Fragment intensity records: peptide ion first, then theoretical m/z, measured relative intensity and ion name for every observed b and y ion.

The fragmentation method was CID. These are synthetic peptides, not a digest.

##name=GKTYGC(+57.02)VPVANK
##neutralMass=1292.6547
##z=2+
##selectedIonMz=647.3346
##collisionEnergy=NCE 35
| M/Z | Relative intensity | Annotation |
| --- | --- | --- |
| 528.314 | 1000 | y5 |
| 844.435 | 748 | y8 |
| 1108.546 | 659 | y10 |
| 766.355 | 584 | b7 |
| 1007.498 | 578 | y9 |
| 962.476 | 266 | b9 |
| 1033.514 | 219 | b10 |
| 332.193 | 202 | y3 |
| 787.413 | 189 | y7 |
| 627.382 | 152 | y6 |
| 450.235 | 146 | b4 |
| 1147.556 | 116 | b11 |
| 261.156 | 108 | y2 |
| 287.171 | 94 | b3 |
| 186.124 | 91 | b2 |
| 554.776 | 76 | y10^2 |
| 618.824 | 63 | y11^2 |
| 432.208 | 57 | b8^2 |
| 667.287 | 53 | b6 |
| 507.256 | 49 | b5 |
| 431.261 | 38 | y4 |
| 863.408 | 25 | b8 |
| 574.282 | 21 | b11^2 |
| 314.195 | 12 | y6^2 |
| 504.253 | 11 | y9^2 |
| 517.260 | 7 | b10^2 |
| 394.210 | 2 | y7^2 |
| 334.147 | 1 | b6^2 |
$$$$

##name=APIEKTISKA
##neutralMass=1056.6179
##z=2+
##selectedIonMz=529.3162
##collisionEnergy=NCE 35
| M/Z | Relative intensity | Annotation |
| --- | --- | --- |
| 493.798 | 1000 | y9^2 |
| 484.792 | 831 | b9^2 |
| 776.451 | 200 | y7 |
| 445.271 | 183 | y8^2 |
| 889.535 | 178 | y8 |
| 647.409 | 146 | y6 |
| 519.314 | 140 | y5 |
| 840.483 | 114 | b8 |
| 411.224 | 107 | b4 |
| 753.451 | 93 | b7 |
| 305.182 | 66 | y3 |
| 282.181 | 47 | b3 |
| 169.097 | 45 | b2 |
| 218.150 | 41 | y2 |
| 418.266 | 35 | y4 |
| 539.319 | 31 | b5 |
| 640.366 | 30 | b6 |
| 420.745 | 10 | b8^2 |
| 986.588 | 10 | y9 |
| 270.163 | 7 | b5^2 |
| 324.208 | 5 | y6^2 |
| 320.687 | 2 | b6^2 |
| 968.578 | 1 | b9 |
| 260.160 | 1 | y5^2 |
| 377.229 | 1 | b7^2 |
$$$$

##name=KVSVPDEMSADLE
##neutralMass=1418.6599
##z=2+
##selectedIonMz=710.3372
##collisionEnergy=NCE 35
| M/Z | Relative intensity | Annotation |
| --- | --- | --- |
| 1006.403 | 1000 | y9 |
| 414.271 | 627 | b4 |
| 636.811 | 378 | b12^2 |
| 1159.530 | 272 | b11 |
| 886.434 | 243 | b8 |
| 1044.503 | 148 | b10 |
| 580.269 | 119 | b11^2 |
| 1272.614 | 106 | b12 |
| 755.393 | 101 | b7 |
| 534.241 | 100 | y5 |
| 665.281 | 91 | y6 |
| 973.466 | 84 | b9 |
| 261.145 | 83 | y2 |
| 1192.504 | 49 | y11 |
| 626.351 | 40 | b6 |
| 1105.472 | 40 | y10 |
| 376.171 | 38 | y3 |
| 794.324 | 27 | y7 |
| 315.203 | 23 | b3 |
| 447.209 | 22 | y4 |
| 909.351 | 19 | y8 |
| 511.324 | 17 | b5 |
| 228.171 | 16 | b2 |
| 522.755 | 15 | b10^2 |
| 1291.572 | 12 | y12 |
| 378.200 | 11 | b7^2 |
| 487.237 | 8 | b9^2 |
$$$$

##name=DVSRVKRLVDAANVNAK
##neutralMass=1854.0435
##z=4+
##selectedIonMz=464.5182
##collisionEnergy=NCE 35
| M/Z | Relative intensity | Annotation |
| --- | --- | --- |
| 545.304 | 1000 | y5 |
| 620.362 | 905 | b11^2 |
| 390.231 | 709 | b10^3 |
| 655.881 | 702 | b12^2 |
| 451.241 | 668 | y9^2 |
| 712.902 | 529 | b13^2 |
| 431.261 | 482 | y4 |
| 547.657 | 463 | y15^3 |
| 437.589 | 415 | b12^3 |
| 332.193 | 229 | y3 |
| 616.341 | 223 | y6 |
| 458.236 | 222 | b4 |
| 475.604 | 161 | b13^3 |
| 413.910 | 152 | b11^3 |
| 215.103 | 144 | b2 |
| 477.796 | 135 | b8^2 |
| 580.680 | 123 | y16^3 |
| 570.320 | 104 | b16^3 |
| 687.378 | 101 | y7 |
| 527.330 | 77 | b9^2 |
| 421.254 | 63 | b7^2 |
| 508.627 | 63 | b14^3 |
| 218.150 | 58 | y2 |
| 273.156 | 52 | y5^2 |
| 351.889 | 50 | b9^3 |
| 557.304 | 49 | b5 |
| 762.436 | 47 | b14^2 |
| 308.674 | 47 | y6^2 |
| 147.113 | 42 | y1 |
| 216.134 | 38 | y4^2 |
| 685.399 | 29 | b6 |
| 343.203 | 26 | b6^2 |
| 229.138 | 22 | b6^3 |
| 229.622 | 22 | b4^2 |
| 507.783 | 21 | y10^2 |
| 649.881 | 19 | y12^2 |
| 699.415 | 10 | y13^2 |
| 318.866 | 10 | b8^3 |
| 281.172 | 10 | b7^3 |
| 302.135 | 8 | b3 |
| 279.156 | 6 | b5^2 |
| 802.405 | 6 | y8 |
| 777.465 | 3 | y14^2 |
| 841.500 | 2 | b7 |
| 854.976 | 1 | b16^2 |
$$$$

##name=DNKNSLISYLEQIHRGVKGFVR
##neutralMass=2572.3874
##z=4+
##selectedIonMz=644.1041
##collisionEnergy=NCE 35
| M/Z | Relative intensity | Annotation |
| --- | --- | --- |
| 894.997 | 1000 | y15^2 |
| 739.415 | 833 | y19^3 |
| 713.407 | 718 | y12^2 |
| 769.949 | 569 | y13^2 |
| 851.481 | 369 | y14^2 |
| 951.539 | 294 | y16^2 |
| 528.315 | 279 | y9^2 |
| 672.331 | 251 | b6 |
| 672.390 | 251 | y17^3 |
| 606.372 | 230 | y5 |
| 701.401 | 212 | y18^3 |
| 648.886 | 130 | y11^2 |
| 459.785 | 126 | y8^2 |
| 785.415 | 126 | b7 |
| 478.277 | 117 | y4 |
| 584.857 | 102 | y10^2 |
| 762.462 | 99 | y7 |
| 699.380 | 93 | b18^3 |
| 623.659 | 90 | b16^3 |
| 513.635 | 82 | y13^3 |
| 656.681 | 72 | b17^3 |
| 705.441 | 70 | y6 |
| 432.926 | 67 | y11^3 |
| 475.941 | 54 | y12^3 |
| 872.447 | 51 | b8 |
| 1008.081 | 47 | y17^2 |
| 1035.510 | 45 | b9 |
| 472.215 | 44 | b4 |
| 759.894 | 42 | b13^2 |
| 559.247 | 40 | b5 |
| 828.423 | 38 | b14^2 |
| 574.801 | 37 | b10^2 |
| 703.352 | 34 | b12^2 |
| 718.387 | 31 | b19^3 |
| 767.410 | 30 | b20^3 |
| 421.256 | 30 | y3 |
| 984.518 | 28 | b17^2 |
| 1108.619 | 25 | y19^2 |
| 800.432 | 23 | b21^3 |
| 1051.597 | 21 | y18^2 |
| 518.259 | 21 | b9^2 |
| 358.172 | 20 | b3 |
| 390.240 | 20 | y10^3 |
| 906.474 | 20 | b15^2 |
| 353.224 | 18 | y6^2 |
| 230.077 | 17 | b2 |
| 352.546 | 15 | y9^3 |
| 552.618 | 13 | b14^3 |
| 393.211 | 12 | b7^2 |
| 1148.595 | 11 | b10 |
| 303.690 | 11 | y5^2 |
| 381.735 | 10 | y7^2 |
| 918.563 | 10 | y8 |
| 280.127 | 8 | b5^2 |
| 1277.637 | 8 | b11 |
| 336.669 | 8 | b6^2 |
| 274.187 | 8 | y2 |
| 236.611 | 7 | b4^2 |
| 1048.566 | 6 | b18^2 |
| 211.132 | 4 | y3^2 |
| 1150.611 | 3 | b20^2 |
| 1055.622 | 2 | y9 |
| 1405.696 | 2 | b12 |
| 1172.666 | 1 | y20^2 |
| 1518.780 | 1 | b13 |
| 1425.807 | 1 | y12 |
| 1229.688 | 1 | y21^2 |
| 639.322 | 1 | b11^2 |
| 1538.891 | 1 | y13 |
| 1200.145 | 1 | b21^2 |
$$$$

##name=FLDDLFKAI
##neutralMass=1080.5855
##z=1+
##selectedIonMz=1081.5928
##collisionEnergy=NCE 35
| M/Z | Relative intensity | Annotation |
| --- | --- | --- |
| 950.498 | 1000 | b8 |
| 751.366 | 224 | b6 |
| 491.214 | 117 | b4 |
| 706.413 | 113 | y6 |
| 604.298 | 104 | b5 |
| 879.461 | 98 | b7 |
| 376.187 | 55 | b3 |
| 478.302 | 50 | y4 |
| 331.234 | 44 | y3 |
| 591.386 | 36 | y5 |
| 821.440 | 22 | y7 |
| 934.524 | 7 | y8 |
$$$$

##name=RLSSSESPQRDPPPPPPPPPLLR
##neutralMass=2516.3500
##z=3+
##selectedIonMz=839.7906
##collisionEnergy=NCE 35
| M/Z | Relative intensity | Annotation |
| --- | --- | --- |
| 622.305 | 1000 | b11^2 |
| 1274.762 | 411 | y12 |
| 637.885 | 218 | y12^2 |
| 1243.603 | 175 | b11 |
| 540.832 | 138 | y10^2 |
| 929.520 | 68 | y17^2 |
| 443.779 | 67 | y8^2 |
| 1080.656 | 55 | y10 |
| 660.331 | 46 | b6 |
| 492.305 | 45 | y9^2 |
| 886.551 | 42 | y8 |
| 589.358 | 37 | y11^2 |
| 747.363 | 33 | b7 |
| 564.791 | 31 | b10^2 |
| 395.253 | 25 | y7^2 |
| 983.604 | 25 | y9 |
| 789.498 | 23 | y7 |
| 692.445 | 21 | y6 |
| 670.831 | 18 | b12^2 |
| 1128.576 | 16 | b10 |
| 1177.709 | 15 | y11 |
| 1115.584 | 15 | b21^2 |
| 972.474 | 14 | b9 |
| 816.410 | 12 | b15^2 |
| 1172.126 | 12 | b22^2 |
| 719.358 | 10 | b13^2 |
| 695.398 | 9 | y13^2 |
| 346.726 | 9 | y6^2 |
| 1181.132 | 9 | y22^2 |
| 595.393 | 8 | y5 |
| 1010.516 | 8 | b19^2 |
| 1124.590 | 6 | y21^2 |
| 913.463 | 6 | b17^2 |
| 886.004 | 6 | y16^2 |
| 864.937 | 5 | b16^2 |
| 498.340 | 5 | y4 |
| 531.289 | 5 | b5 |
| 961.990 | 4 | b18^2 |
| 357.224 | 3 | b3 |
| 1037.558 | 3 | y19^2 |
| 486.741 | 3 | b9^2 |
| 298.200 | 3 | y5^2 |
| 374.185 | 2 | b7^2 |
| 249.674 | 2 | y4^2 |
| 288.203 | 2 | y2 |
| 1389.789 | 1 | y13 |
| 844.416 | 1 | b8 |
| 401.287 | 1 | y3 |
| 1437.708 | 1 | b13 |
| 270.192 | 1 | b2 |
| 330.669 | 1 | b6^2 |
| 1340.655 | 1 | b12 |
$$$$

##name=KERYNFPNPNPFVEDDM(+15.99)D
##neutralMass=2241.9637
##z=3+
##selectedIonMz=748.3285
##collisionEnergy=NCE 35
| M/Z | Relative intensity | Annotation |
| --- | --- | --- |
| 802.404 | 1000 | b13^2 |
| 630.810 | 467 | b10^2 |
| 981.953 | 452 | b16^2 |
| 866.926 | 395 | b14^2 |
| 983.366 | 366 | y8 |
| 525.262 | 320 | b8^2 |
| 739.245 | 241 | y6 |
| 640.177 | 167 | y5 |
| 924.439 | 153 | b15^2 |
| 1055.470 | 145 | b17^2 |
| 1194.462 | 96 | y10 |
| 419.714 | 77 | b6^2 |
| 679.336 | 72 | b11^2 |
| 691.352 | 64 | b5 |
| 511.134 | 57 | y4 |
| 468.240 | 46 | b7^2 |
| 281.080 | 46 | y2 |
| 573.788 | 32 | b9^2 |
| 886.313 | 30 | y7 |
| 752.870 | 24 | b12^2 |
| 396.107 | 24 | y3 |
| 1057.942 | 22 | y17^2 |
| 1405.558 | 22 | y12 |
| 1049.516 | 22 | b8 |
| 346.180 | 18 | b5^2 |
| 838.421 | 17 | b6 |
| 1097.409 | 15 | y9 |
| 935.473 | 9 | b7 |
| 1308.505 | 9 | y11 |
| 993.420 | 8 | y16^2 |
| 414.246 | 8 | b3 |
| 577.309 | 6 | b4 |
| 258.145 | 6 | b2 |
| 1146.569 | 4 | b9 |
| 1552.626 | 4 | y13 |
| 1260.612 | 4 | b10 |
| 1504.733 | 1 | b12 |
$$$$

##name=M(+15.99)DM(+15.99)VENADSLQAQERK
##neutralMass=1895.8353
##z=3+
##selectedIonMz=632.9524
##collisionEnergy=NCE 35
| M/Z | Relative intensity | Annotation |
| --- | --- | --- |
| 694.842 | 1000 | y12^2 |
| 744.376 | 883 | y13^2 |
| 817.894 | 623 | y14^2 |
| 875.407 | 318 | y15^2 |
| 875.872 | 318 | b15^2 |
| 480.267 | 198 | y8^2 |
| 573.299 | 142 | y10^2 |
| 410.105 | 114 | b3 |
| 537.781 | 109 | y9^2 |
| 759.411 | 78 | y6 |
| 560.315 | 76 | y4 |
| 263.070 | 73 | b2 |
| 509.173 | 63 | b4 |
| 303.214 | 63 | y2 |
| 959.527 | 44 | y8 |
| 938.323 | 32 | b8 |
| 432.257 | 26 | y3 |
| 436.751 | 18 | y7^2 |
| 752.259 | 18 | b6 |
| 872.495 | 17 | y7 |
| 823.296 | 16 | b7 |
| 380.209 | 15 | y6^2 |
| 316.180 | 14 | y5^2 |
| 1074.554 | 14 | y9 |
| 1025.355 | 14 | b9 |
| 638.216 | 11 | b5 |
| 1138.439 | 7 | b10 |
| 1266.498 | 3 | b11 |
| 1259.634 | 3 | y11 |
| 1145.591 | 2 | y10 |
| 1337.535 | 2 | b12 |
| 1388.676 | 2 | y12 |
| 1465.593 | 1 | b13 |
| 1594.636 | 1 | b14 |
| 630.321 | 1 | y11^2 |
| 631.352 | 1 | y5 |
$$$$

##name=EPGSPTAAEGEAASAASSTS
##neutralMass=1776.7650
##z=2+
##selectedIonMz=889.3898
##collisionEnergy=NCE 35
| M/Z | Relative intensity | Annotation |
| --- | --- | --- |
| 1397.618 | 1000 | b16 |
| 1168.512 | 917 | b13 |
| 1326.581 | 617 | b15 |
| 1026.438 | 429 | b11 |
| 1097.475 | 424 | b12 |
| 840.373 | 413 | b9 |
| 752.342 | 408 | y9 |
| 938.406 | 376 | y11 |
| 610.268 | 375 | y7 |
| 1255.544 | 367 | b14 |
| 1484.650 | 330 | b17 |
| 452.199 | 293 | y5 |
| 1138.486 | 284 | y13 |
| 1067.449 | 274 | y12 |
| 1407.623 | 274 | y16 |
| 640.294 | 247 | b7 |
| 711.331 | 226 | b8 |
| 681.305 | 180 | y8 |
| 1209.523 | 175 | y14 |
| 381.162 | 175 | y4 |
| 523.236 | 122 | y6 |
| 881.385 | 118 | y10 |
| 371.156 | 91 | b4 |
| 1571.682 | 62 | b18 |
| 569.257 | 60 | b6 |
| 294.130 | 48 | y3 |
| 897.395 | 39 | b10 |
| 284.124 | 25 | b3 |
| 1310.571 | 18 | y15 |
| 1551.677 | 9 | y18 |
| 468.209 | 9 | b5 |
| 1494.655 | 7 | y17 |
$$$$

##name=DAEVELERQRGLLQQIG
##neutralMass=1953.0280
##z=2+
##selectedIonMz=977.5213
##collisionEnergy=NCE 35
| M/Z | Relative intensity | Annotation |
| --- | --- | --- |
| 920.008 | 1000 | y16^2 |
| 819.968 | 318 | y14^2 |
| 584.849 | 173 | y10^2 |
| 705.912 | 154 | y12^2 |
| 883.463 | 101 | b15^2 |
| 940.005 | 87 | b16^2 |
| 884.489 | 77 | y15^2 |
| 884.531 | 77 | y8 |
| 942.453 | 49 | b8 |
| 1012.590 | 32 | y9 |
| 1226.612 | 24 | b10 |
| 755.405 | 23 | b13^2 |
| 1168.691 | 22 | y10 |
| 698.863 | 19 | b12^2 |
| 1070.511 | 17 | b9 |
| 613.810 | 17 | b10^2 |
| 728.430 | 15 | y7 |
| 316.114 | 14 | b3 |
| 770.434 | 14 | y13^2 |
| 642.321 | 13 | b11^2 |
| 786.352 | 13 | b7 |
| 544.225 | 13 | b5 |
| 657.309 | 11 | b6 |
| 649.370 | 11 | y11^2 |
| 558.325 | 11 | y5 |
| 415.182 | 7 | b4 |
| 445.241 | 6 | y4 |
| 671.409 | 5 | y6 |
| 317.182 | 5 | y3 |
| 1396.718 | 5 | b12 |
| 1283.634 | 4 | b11 |
| 1638.929 | 3 | y14 |
| 1410.818 | 3 | y12 |
| 1297.734 | 3 | y11 |
| 1509.802 | 3 | b13 |
| 1539.860 | 2 | y13 |
| 1637.861 | 1 | b14 |
$$$$

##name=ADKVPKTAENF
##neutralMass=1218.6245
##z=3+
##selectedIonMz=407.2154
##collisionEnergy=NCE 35
| M/Z | Relative intensity | Annotation |
| --- | --- | --- |
| 166.086 | 1000 | y1 |
| 470.759 | 938 | b9^2 |
| 414.235 | 369 | b4 |
| 280.129 | 242 | y2 |
| 187.071 | 198 | b2 |
| 320.195 | 128 | b6^2 |
| 511.287 | 122 | b5 |
| 315.166 | 105 | b3 |
| 574.801 | 69 | y10^2 |
| 517.287 | 60 | y9^2 |
| 740.430 | 59 | b7 |
| 581.257 | 50 | y5 |
| 453.240 | 36 | y8^2 |
| 480.209 | 15 | y4 |
| 207.621 | 14 | b4^2 |
| 256.147 | 11 | b5^2 |
| 355.179 | 9 | y6^2 |
| 406.237 | 8 | b8^2 |
| 709.352 | 5 | y6 |
| 639.382 | 4 | b6 |
| 940.510 | 3 | b9 |
| 403.706 | 3 | y7^2 |
| 409.172 | 1 | y3 |
$$$$

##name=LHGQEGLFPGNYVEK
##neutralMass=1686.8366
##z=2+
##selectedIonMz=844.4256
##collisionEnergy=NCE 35
| M/Z | Relative intensity | Annotation |
| --- | --- | --- |
| 806.404 | 1000 | y7 |
| 882.447 | 780 | b8 |
| 1437.701 | 551 | y13 |
| 953.473 | 377 | y8 |
| 735.378 | 310 | b7 |
| 1123.578 | 288 | y10 |
| 787.884 | 204 | y14^2 |
| 1252.621 | 152 | y11 |
| 565.273 | 137 | b5 |
| 1412.696 | 114 | b13 |
| 1066.557 | 69 | y9 |
| 251.150 | 65 | b2 |
| 1541.738 | 59 | b14 |
| 368.193 | 58 | b7^2 |
| 709.352 | 54 | y6 |
| 622.294 | 48 | b6 |
| 1380.679 | 44 | y12 |
| 719.354 | 43 | y13^2 |
| 1313.627 | 41 | b12 |
| 538.287 | 40 | y4 |
| 979.500 | 37 | b9 |
| 1036.521 | 32 | b10 |
| 771.373 | 31 | b14^2 |
| 436.230 | 30 | b4 |
| 375.224 | 28 | y3 |
| 1150.564 | 28 | b11 |
| 706.852 | 26 | b13^2 |
| 652.330 | 23 | y5 |
| 657.317 | 22 | b12^2 |
| 308.172 | 19 | b3 |
| 276.155 | 16 | y2 |
| 562.293 | 16 | y10^2 |
| 626.814 | 15 | y11^2 |
| 477.240 | 7 | y8^2 |
$$$$